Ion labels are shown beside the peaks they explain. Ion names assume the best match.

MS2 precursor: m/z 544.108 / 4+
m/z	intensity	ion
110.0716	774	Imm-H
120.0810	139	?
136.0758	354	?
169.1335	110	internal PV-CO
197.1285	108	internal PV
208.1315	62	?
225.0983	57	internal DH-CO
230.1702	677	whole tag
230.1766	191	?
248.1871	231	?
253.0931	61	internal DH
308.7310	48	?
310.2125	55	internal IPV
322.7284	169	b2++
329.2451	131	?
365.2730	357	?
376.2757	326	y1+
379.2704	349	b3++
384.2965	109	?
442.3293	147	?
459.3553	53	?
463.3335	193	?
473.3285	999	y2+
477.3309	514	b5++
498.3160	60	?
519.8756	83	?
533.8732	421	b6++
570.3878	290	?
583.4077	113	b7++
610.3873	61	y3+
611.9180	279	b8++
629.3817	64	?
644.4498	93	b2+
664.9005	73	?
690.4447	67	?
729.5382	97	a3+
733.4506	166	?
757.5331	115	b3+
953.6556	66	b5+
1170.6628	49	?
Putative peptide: [+229.1629]-K[+229.1629]GIPVLVGLLDHPK[+229.1629] (secure, 99%)
Modified residues: a TMT 6/10/11-plex tag on the N-terminus, a TMT 6/10/11-plex tag on K1 and a TMT 6/10/11-plex tag on K14
Molecular formula: C94[13C]12H180N21[15N]3O23
Matched intensity: 66%
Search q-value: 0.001
Species: Homo sapiens
Neutral mass: 2172.403 Da

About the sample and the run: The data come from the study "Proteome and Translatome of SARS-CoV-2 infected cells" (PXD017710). Species of origin: Homo sapiens. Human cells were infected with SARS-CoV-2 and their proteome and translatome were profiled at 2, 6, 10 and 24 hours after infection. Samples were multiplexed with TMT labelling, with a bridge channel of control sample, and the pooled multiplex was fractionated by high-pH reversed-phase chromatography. Protease for the digest: trypsin. Fragment spectra were generated by HCD and measured on Q Exactive HF.